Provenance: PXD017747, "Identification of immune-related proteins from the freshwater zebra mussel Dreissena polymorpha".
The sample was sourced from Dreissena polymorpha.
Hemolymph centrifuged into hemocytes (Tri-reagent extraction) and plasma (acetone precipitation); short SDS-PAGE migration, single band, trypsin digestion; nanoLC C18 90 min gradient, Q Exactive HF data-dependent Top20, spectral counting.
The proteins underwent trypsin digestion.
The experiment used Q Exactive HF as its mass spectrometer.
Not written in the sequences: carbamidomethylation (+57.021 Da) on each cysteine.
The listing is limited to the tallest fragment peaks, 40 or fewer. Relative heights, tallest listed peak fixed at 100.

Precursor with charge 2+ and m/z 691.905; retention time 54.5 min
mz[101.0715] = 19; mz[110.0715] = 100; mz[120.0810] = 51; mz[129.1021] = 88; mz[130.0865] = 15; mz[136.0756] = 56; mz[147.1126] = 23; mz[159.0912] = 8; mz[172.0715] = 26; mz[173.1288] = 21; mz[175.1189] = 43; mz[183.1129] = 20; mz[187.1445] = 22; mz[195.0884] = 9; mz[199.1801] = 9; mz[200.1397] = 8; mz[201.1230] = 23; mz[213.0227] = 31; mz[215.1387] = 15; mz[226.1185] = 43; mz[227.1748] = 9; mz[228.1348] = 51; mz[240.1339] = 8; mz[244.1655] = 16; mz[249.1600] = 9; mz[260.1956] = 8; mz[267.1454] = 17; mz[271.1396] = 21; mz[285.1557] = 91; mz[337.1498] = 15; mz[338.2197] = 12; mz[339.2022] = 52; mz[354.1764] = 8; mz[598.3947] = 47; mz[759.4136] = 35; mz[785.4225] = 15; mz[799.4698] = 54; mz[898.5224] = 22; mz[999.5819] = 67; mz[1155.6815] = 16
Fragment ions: 101.07 imm Q, 129.10 y(1)-H2O, 130.09 y(1)-NH3, 147.11 y(1), 200.14 a(2), 228.13 b(2), 260.20 y(2), 267.15 b(3)-H2O, 271.14 internal NGV, 285.16 b(3), 339.20 internal PQI, 598.39 y(5), 785.42 b(8), 799.47 y(7), 898.52 y(8), 999.58 y(9), 1155.68 y(11)
Likeliest peptide: INGVTVSNPQILK (high)
Modifications: none | Chemical formula: C61H107N17O19 | Monoisotopic mass: 1381.7929 Da | From protein: Ig-like domain-containing protein (DPMN_071256, A0A9D3Z289) | Location: 212-224 | Organism: Dreissena polymorpha | Order taken from the database: I1-N2, S7-N8, P9-I11